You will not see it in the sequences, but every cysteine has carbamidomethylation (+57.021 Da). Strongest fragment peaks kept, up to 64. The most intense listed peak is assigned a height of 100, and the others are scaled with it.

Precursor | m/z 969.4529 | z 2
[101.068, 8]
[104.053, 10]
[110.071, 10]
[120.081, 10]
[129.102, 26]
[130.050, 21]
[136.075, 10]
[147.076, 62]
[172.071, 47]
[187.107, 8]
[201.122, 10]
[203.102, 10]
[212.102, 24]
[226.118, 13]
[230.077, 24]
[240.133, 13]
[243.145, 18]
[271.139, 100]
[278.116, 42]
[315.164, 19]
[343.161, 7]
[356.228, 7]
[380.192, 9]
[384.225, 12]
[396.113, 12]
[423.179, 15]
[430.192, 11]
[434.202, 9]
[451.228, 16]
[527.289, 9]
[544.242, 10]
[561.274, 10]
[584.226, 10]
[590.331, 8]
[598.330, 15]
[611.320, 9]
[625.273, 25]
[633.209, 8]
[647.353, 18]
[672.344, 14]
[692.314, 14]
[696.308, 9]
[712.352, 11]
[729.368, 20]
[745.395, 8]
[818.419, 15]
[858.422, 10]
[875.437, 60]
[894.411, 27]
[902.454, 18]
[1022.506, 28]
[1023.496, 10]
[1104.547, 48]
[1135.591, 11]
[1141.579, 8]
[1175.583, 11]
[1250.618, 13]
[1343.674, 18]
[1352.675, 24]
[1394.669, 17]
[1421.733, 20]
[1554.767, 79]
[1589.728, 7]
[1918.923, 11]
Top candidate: GGDLSNGSDLFGGNGKLAMQ (near certain, 99%)
Modified residues: none
Formula: C80H128N24O30S
Monoisotopic mass: 1936.8949 Da
Error: -1.9 ppm
Matched intensity: 32%
Backbone bonds with an ion: 13 of 19
Source protein: Keratin, type I cytoskeletal 20 (Krt20, Q9D312)
Residues: 63-82
Protein's organism: Mus musculus
Stretches of unproven order: G1-D3, G7-S8, G13-N14, K16-A18
Fragment matches:
104.053: imm(M)
120.081: imm(F)
130.050: y1-NH3
147.076: y1
230.077: b3
278.116: y2
315.164: a4
343.161: b4
430.192: b5
584.226: b7-NH3
590.331: y5
647.353: y6
818.419: y8
875.437: y9
1022.506: y10
1135.591: y11
1250.618: y12
1394.669: y14

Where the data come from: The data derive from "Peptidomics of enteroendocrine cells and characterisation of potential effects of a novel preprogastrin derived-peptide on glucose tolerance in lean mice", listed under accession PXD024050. The sample was obtained from Mus musculus. No protease was used to prepare these peptides. Instrument for these spectra: Q Exactive.